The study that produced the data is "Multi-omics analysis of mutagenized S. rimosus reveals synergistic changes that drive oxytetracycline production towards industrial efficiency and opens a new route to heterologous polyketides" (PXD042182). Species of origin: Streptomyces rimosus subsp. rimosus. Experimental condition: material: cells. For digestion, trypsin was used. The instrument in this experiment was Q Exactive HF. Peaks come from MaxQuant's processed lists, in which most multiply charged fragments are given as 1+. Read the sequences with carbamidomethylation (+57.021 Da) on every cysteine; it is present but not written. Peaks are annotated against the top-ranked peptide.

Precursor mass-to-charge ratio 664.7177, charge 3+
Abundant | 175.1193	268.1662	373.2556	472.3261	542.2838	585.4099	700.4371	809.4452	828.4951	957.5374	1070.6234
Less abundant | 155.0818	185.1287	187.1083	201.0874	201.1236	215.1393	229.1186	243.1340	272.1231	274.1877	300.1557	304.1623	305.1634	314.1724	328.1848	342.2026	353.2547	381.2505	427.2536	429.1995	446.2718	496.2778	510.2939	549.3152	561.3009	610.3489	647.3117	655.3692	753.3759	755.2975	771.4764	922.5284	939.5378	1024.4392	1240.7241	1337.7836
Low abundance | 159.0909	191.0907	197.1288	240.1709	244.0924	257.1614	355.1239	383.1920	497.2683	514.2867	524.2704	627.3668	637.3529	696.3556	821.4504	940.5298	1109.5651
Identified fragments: y(1) +R = 175.1193, y(2) +V = 274.1877, y(3) +V = 373.2556, y(4) +V = 472.3261, y(5) +L = 585.4099, y(6) +D = 700.4371, y(7) +A = 771.4764, y(8) +G = 828.4951, y(9) +E = 957.5374, y(10) +L = 1070.6234, y(12) +GL = 1240.7241, y(13) +P = 1337.7836, b(2) +LD = 229.1186, b(3) +L = 342.2026, b(5) +AE = 542.2838, b(6) +L = 655.3692, b(8) +PG = 809.4452, b(9) +L = 922.5284, y(2)-NH3 = 257.1614, b(5)-H2O = 524.2704, b(6)-H2O = 637.3529, a(2) = 201.1236, a(5) = 514.2867, int PG = 155.0818, int LA = 185.1287, int AE = 201.0874, int EL-CO = 215.1393, int EL = 243.1340, int GAD = 244.0924, int LPG = 268.1662, int DLA = 300.1557, int LAE = 314.1724, int DLV = 328.1848, int LPGL = 381.2505, int LAEL = 427.2536, int DLAE = 429.1995, int PGLLE = 510.2939
Likeliest peptide: LDLAELPGLLEGADLVVVR
Probability correct: 0.99
Close rivals: nothing close
Mods: none; Molecular formula: C90H154N22O28; Theoretical neutral mass: 1991.1303 Da; Intensity explained: 81%; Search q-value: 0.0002; Protein match: Aerobic cobaltochelatase subunit CobN (cobN, A0ABY3Z2L9); Position in protein: 32-50; Taxon: Streptomyces rimosus; Precursor neutral mass: 1991.131 Da; Stretches of unproven order: L1-D2, A4-E5